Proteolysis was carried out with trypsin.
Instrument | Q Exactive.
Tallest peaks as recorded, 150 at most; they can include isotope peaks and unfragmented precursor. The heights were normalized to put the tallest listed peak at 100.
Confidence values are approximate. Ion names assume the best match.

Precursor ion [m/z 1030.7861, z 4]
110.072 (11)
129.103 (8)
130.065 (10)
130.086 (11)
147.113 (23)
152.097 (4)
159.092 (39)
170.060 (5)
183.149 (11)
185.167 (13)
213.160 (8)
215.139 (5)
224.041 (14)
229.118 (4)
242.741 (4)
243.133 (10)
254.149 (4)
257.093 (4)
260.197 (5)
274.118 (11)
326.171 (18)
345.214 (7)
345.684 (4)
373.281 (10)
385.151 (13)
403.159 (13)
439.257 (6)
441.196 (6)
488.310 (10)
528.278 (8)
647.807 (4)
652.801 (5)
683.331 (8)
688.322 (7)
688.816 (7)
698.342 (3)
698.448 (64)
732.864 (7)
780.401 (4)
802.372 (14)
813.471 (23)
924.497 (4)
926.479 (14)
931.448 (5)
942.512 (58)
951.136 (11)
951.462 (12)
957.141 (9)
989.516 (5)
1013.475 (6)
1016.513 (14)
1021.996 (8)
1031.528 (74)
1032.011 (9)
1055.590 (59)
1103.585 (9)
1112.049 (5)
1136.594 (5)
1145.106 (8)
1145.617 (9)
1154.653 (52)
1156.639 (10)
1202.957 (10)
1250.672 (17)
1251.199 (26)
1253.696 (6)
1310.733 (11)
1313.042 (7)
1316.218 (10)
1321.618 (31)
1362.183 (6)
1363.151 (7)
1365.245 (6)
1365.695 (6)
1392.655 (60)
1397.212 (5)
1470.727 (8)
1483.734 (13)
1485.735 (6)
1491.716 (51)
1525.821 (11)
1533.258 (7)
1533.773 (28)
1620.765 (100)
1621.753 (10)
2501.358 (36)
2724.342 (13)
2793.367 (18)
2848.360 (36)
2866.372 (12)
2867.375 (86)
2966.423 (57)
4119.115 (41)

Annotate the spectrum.
110.072 [imm H] | 129.103 [y(1)-H2O] | 130.086 [y(1)-NH3] | 147.113 [y(1)] | 159.092 [imm W] | 213.160 [internal-VI] | 215.139 [internal-EL-CO] | 229.118 [internal-VE] | 243.133 [internal-EL] | 260.197 [y(2)] | 274.118 [b(2)] | 326.171 [internal-VEP] | 373.281 [y(3)] | 385.151 [b(3)-H2O] | 403.159 [b(3)] | 439.257 [internal-VEPI] | 441.196 [internal-DPLD] | 488.310 [y(4)] | 698.342 [b(6)-H2O] | 698.448 [y(6)] | 813.471 [y(7)] | 924.497 [y(8)-H2O] | 942.512 [y(8)] | 1055.590 [y(9)] | 1136.594 [y(22)-H2O²⁺] | 1154.653 [y(10)] | 1250.672 [y(24)²⁺] | 1310.733 [y(12)] | 1321.618 [b(11)] | 1362.183 [b(25)²⁺] | 1392.655 [b(12)] | 1483.734 [b(28)²⁺] | 1491.716 [b(13)] | 1525.821 [y(15)] | 1533.258 [b(29)²⁺] | 1620.765 [b(14)] | 2793.367 [b(26)-NH3] | 2867.375 [b(27)] | 2966.423 [b(28)]

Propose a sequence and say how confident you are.
WSELSIHTTHEAVEPISNILHEAGASGVVIEDPLDLIK [confident, 99%]

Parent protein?
Ribosomal protein L11 methyltransferase (prmA, P54460), residues 3 to 40.